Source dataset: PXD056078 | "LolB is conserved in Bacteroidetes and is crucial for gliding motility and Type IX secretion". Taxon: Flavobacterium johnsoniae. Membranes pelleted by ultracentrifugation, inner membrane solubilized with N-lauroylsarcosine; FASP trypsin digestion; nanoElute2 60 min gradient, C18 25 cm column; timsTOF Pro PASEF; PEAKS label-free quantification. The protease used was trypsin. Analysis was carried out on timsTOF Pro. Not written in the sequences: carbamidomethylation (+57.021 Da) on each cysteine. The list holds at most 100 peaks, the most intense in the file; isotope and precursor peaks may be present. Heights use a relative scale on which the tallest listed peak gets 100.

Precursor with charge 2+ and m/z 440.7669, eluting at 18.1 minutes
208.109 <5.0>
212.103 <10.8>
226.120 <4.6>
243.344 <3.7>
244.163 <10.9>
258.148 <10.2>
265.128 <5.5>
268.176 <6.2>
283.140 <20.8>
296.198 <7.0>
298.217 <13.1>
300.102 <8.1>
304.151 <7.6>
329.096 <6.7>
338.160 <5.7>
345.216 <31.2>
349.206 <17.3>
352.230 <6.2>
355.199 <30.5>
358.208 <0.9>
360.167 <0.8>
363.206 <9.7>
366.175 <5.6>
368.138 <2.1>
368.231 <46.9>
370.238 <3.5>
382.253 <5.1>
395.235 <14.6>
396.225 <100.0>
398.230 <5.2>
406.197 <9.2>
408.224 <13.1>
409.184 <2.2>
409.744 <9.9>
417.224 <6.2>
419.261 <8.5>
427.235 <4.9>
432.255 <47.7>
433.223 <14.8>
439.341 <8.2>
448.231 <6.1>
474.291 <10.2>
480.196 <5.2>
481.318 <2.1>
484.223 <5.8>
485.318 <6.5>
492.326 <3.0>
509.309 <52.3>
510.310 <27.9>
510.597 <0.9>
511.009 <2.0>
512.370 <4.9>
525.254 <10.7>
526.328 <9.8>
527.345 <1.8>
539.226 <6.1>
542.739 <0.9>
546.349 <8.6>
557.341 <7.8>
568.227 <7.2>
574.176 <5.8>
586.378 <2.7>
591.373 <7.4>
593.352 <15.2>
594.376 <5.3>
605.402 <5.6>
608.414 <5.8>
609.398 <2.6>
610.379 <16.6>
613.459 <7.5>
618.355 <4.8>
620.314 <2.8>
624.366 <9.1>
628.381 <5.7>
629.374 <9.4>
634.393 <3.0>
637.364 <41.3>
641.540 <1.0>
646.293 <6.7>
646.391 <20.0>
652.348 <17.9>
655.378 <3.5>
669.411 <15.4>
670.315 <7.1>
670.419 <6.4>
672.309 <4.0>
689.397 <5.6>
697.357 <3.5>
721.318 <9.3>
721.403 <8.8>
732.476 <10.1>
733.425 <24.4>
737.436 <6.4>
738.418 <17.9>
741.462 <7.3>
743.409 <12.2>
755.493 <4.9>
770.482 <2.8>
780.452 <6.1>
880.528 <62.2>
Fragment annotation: no assignments
Match: no confident match
Precursor neutral mass: 879.519 Da